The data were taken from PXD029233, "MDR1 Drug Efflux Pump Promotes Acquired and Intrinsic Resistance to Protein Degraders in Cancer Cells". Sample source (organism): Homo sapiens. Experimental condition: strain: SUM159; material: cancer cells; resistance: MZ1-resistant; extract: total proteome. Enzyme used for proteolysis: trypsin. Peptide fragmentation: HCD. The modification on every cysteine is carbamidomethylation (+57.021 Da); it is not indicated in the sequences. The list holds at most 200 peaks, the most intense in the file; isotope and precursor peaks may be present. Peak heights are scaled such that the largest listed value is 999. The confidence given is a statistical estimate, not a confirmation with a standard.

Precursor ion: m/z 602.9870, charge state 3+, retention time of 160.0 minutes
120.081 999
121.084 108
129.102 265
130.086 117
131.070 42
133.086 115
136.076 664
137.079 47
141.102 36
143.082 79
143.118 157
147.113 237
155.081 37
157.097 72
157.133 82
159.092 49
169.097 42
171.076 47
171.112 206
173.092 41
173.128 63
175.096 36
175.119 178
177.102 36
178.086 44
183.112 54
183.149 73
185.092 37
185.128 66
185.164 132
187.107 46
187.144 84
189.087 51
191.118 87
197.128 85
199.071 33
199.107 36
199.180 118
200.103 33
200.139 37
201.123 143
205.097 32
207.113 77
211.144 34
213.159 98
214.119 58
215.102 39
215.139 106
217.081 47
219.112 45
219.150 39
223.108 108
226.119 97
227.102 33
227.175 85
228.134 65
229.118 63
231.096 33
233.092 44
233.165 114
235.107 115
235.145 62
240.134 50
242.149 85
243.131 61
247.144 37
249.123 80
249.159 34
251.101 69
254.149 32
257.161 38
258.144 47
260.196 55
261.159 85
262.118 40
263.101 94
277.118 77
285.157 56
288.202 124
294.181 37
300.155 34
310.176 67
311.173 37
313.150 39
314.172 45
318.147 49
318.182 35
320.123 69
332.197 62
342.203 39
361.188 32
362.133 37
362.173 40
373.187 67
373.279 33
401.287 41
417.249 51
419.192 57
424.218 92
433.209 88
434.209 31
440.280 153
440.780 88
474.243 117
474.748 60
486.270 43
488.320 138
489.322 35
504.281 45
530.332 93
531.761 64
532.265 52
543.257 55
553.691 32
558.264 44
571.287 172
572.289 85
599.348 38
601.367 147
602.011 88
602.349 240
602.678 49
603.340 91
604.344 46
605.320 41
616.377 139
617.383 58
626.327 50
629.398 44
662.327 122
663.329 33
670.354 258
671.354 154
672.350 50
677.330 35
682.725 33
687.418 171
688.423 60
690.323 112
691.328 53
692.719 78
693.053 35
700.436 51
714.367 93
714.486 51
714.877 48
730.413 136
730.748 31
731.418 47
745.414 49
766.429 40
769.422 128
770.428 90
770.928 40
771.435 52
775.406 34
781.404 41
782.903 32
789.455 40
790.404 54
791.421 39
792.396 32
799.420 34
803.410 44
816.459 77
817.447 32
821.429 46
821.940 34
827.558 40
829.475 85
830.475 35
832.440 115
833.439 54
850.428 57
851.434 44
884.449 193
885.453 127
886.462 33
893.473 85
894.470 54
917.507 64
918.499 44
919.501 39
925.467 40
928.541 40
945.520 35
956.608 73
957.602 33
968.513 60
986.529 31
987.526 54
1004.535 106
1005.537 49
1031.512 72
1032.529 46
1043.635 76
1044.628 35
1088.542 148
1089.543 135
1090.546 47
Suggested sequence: LGM[Oxidation]PQFLSTEAQSLLR (99%)
Mods: oxidation on M3; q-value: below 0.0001; Observed mass: 1805.939 Da; Residues the ladder does not order: L1-G2, P4-Q5
Matched peaks: 175.119 (y1 +R), 288.202 (y2 +L), 401.287 (y3 +L), 488.320 (y4 +S), 616.377 (y5 +Q), 687.418 (y6 +A), 816.459 (y7 +E), 917.507 (y8 +T), 1004.535 (y9 +S), 745.414 (y13 2+), 171.112 (b2 +LG), 318.147 (b3 +M[Oxidation]), 543.257 (b5 +PQ), 690.323 (b6 +F), 803.410 (b7 +L), 599.348 (y5-NH3), 799.420 (y7-NH3), 986.529 (y9-H2O), 987.526 (y9-NH3), 254.149 (b3-CH4SO), 626.327 (b6-CH4SO), 143.118 (a2), 662.327 (a6), 373.187 (int PQF), 486.270 (int PQFL), 120.081 (imm F), 121.084 (imm F isotope), 489.322 (y4 isotope), 617.383 (y5 isotope), 663.329 (a6 isotope), 688.423 (y6 isotope), 691.328 (b6 isotope), 1005.537 (y9 isotope)